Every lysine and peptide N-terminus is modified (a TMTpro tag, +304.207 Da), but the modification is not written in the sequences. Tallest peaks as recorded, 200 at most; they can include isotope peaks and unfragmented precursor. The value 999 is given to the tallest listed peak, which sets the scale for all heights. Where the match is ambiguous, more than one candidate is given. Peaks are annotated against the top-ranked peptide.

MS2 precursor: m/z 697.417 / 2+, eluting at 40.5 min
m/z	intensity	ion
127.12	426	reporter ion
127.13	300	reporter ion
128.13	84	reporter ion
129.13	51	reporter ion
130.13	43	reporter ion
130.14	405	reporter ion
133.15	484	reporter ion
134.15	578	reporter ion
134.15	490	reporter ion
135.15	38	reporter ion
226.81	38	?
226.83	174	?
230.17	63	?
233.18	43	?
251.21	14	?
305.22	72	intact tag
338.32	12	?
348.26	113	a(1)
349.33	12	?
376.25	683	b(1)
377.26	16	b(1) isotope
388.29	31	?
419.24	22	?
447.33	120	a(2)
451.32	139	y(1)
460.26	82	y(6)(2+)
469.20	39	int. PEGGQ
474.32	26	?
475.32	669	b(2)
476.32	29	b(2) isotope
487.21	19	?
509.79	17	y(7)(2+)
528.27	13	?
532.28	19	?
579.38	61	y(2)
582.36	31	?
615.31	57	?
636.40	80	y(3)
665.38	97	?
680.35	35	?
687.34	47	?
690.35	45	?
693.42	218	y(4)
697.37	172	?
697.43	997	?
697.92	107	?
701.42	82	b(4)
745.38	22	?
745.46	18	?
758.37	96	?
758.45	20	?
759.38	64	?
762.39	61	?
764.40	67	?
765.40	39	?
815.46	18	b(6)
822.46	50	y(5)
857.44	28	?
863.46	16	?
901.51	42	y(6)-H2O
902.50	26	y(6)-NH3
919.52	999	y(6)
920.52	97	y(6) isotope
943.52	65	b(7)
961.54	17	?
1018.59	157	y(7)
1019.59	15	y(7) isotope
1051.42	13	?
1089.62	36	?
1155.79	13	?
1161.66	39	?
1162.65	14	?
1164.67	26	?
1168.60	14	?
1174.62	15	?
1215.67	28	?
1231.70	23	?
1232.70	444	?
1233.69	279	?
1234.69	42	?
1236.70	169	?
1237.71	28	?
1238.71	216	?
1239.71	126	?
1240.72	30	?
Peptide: AVPEGGQK, 99%
Modified residues: only the fixed ones
Elemental formula: C49[13C]14H106N12[15N]4O18
Explained intensity: 62%
Bond coverage: 7 of 7
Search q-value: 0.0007
Neutral mass: 1392.819 Da
Order taken from the database: none

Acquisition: Proteins were digested with trypsin. Analysis was carried out on Orbitrap Fusion Lumos.